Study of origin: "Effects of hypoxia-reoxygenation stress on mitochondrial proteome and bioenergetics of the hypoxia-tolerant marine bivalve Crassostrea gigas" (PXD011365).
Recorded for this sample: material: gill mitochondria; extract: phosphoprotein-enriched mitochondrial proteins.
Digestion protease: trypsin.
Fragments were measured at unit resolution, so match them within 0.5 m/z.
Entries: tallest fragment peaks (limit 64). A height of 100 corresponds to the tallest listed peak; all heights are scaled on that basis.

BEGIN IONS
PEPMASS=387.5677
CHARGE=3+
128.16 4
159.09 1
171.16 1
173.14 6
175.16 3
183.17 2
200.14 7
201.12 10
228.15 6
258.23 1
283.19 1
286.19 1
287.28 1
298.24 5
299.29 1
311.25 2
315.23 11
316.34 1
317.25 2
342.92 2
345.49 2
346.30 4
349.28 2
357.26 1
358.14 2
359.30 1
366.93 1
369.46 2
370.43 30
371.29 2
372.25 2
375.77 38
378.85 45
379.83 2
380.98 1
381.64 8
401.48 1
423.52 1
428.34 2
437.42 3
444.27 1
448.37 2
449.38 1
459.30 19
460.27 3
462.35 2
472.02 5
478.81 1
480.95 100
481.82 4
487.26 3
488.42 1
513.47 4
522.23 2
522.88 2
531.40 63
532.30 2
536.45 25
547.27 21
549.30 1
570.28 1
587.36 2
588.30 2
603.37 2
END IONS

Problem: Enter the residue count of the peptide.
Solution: 11 amino acid residues.

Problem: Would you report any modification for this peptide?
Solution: No modification to report.

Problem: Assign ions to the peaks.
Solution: 173.14 = a2, 201.12 = b2, 315.23 = y9-H2O 3+ or y9-NH3 3+, 370.43 = y3-H2O, 437.42 = y8 2+, 459.30 = y4, 460.27 = y4 isotope, 480.95 = y9 2+, 531.40 = y10 2+

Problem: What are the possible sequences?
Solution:
  VTSALTEALKK (prob. 0.99)

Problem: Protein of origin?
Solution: Dolichyl-diphosphooligosaccharide--protein glycosyltransferase subunit 2 (CGI_10009177, K1QHM2), residues 143 to 153 (other genes whose proteins hold it: 2).